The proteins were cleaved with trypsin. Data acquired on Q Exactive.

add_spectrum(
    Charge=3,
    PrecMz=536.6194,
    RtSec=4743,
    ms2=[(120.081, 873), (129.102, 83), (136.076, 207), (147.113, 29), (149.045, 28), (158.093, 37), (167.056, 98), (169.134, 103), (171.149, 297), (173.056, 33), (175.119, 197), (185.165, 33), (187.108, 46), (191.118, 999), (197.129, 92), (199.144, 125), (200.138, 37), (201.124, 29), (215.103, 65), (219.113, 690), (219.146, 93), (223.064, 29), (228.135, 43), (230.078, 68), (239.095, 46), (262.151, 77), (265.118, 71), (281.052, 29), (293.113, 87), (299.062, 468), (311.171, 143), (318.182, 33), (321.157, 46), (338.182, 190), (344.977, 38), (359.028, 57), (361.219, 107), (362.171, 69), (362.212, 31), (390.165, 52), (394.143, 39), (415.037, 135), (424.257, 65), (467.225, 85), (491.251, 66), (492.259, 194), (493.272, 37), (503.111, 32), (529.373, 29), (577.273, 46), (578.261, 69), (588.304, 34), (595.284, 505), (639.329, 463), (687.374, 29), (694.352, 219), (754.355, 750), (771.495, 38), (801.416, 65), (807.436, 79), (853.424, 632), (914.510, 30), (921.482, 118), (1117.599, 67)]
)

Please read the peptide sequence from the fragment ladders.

Given a precursor m/z of 536.6194 and a charge of 3+, the neutral mass equals 1606.836 Da.

y series from the C-terminal end, starting value H2O + H+ (19.018):
y1 175.119: +156.101 = R
y2 338.182: +163.063 = Y
y3 467.225: +129.043 = E
y4 595.284: +128.059 = Q
y5 694.352: +99.068 = V
y6 807.436: +113.084 = L/I
y7 921.482: +114.046 = N
y9 1117.599: +196.117 = a gap that could be P + V
Last y -> MH+ (whole peptide): 490.24 = a gap, not read here

Reading the b ions from the N-terminus, with a proton (1.007) as the start:
b2 199.144: +198.137 = tentatively V + V
b3 362.212: +163.068 = Y
b4 491.251: +129.039 = E
b5 588.304: +97.053 = P
b6 687.374: +99.070 = V
b7 801.416: +114.042 = N

These singly charged ions give only part of the sequence: [198.137 Da]YEPVNLVQEYR. L = Leu or Ile.

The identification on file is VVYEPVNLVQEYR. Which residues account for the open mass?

The gap of 198.137 is VV, calculated 198.137.
Peptide mass: 1606.836 Da (calculated).

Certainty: 99%
Fragment assignments:
136.08  immonium Y
158.09  y1-NH3+
171.15  a2+
175.12  y1+
199.14  b2+
311.17  internal PVN
321.16  y2-NH3+
338.18  y2+
362.21  b3+
390.17  internal YEP
424.26  internal PVNL
467.23  y3+
491.25  b4+
577.27  y4-H2O+
578.26  y4-NH3+
588.30  b5+
595.28  y4+
687.37  b6+
694.35  y5+
801.42  b7+
807.44  y6+
921.48  y7+
1117.60  y9+
Probable second peptide in the scan: AFVDFMVSR [z=2] - b2+ 219.11, y2+ 262.15, b3+ 318.18, y3+ 361.22, y4+ 492.26, y5+ 639.33, y6+ 754.36, y7+ 853.42